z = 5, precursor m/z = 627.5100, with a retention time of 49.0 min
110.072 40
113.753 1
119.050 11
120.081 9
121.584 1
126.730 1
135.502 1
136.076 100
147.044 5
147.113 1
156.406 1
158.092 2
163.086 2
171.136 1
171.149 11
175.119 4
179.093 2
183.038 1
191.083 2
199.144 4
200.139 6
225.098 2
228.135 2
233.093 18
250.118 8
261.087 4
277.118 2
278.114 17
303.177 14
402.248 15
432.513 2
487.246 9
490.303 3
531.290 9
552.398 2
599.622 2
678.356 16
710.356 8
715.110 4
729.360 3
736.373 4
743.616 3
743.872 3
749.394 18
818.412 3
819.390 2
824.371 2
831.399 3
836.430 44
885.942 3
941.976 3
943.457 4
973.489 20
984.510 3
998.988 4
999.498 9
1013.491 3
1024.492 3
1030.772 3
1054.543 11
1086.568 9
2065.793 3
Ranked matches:
1. YNLDFWRKN(+0.98)VHMNDNVLHSAFEVGAR (prob. 0.25)
2. YNLDFWRKNVHMNDNVLHSAFEVGAR at M+1 (prob. 0.25)
3. YNLDFWRKNVHMN(+0.98)DNVLHSAFEVGAR (prob. 0.20)
4. YNLDFWRKNVHMNDN(+0.98)VLHSAFEVGAR (prob. 0.15)
Protein: GDP-L-fucose synthase (GFUS, Q13630); Position in protein: 82-107
Matched peaks (first sequence): {"Imm-Y": 136.08, "y8": 836.43, "Imm-H": 110.07, "y9": 973.49, "y7": 749.39, "b2": 278.11, "y6": 678.36, "y4": 402.25, "y3": 303.18, "Imm-F": 120.08, "y10": 1086.57, "y5": 531.29, "y9(2+)": 487.25, "a2": 250.12, "internal NL-CO": 200.14, "b2-NH3": 261.09, "y1": 175.12, "y8-H2O": 818.41, "b11-NH3(2+)": 729.36, "internal NL": 228.14, "b20(3+)": 819.39, "y16(3+)": 599.62, "internal HS": 225.10, "internal FE": 277.12, "y1-NH3": 158.09}

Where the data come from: The sample comes from Homo sapiens. The protease here was trypsin. The fragmentation method was HCD.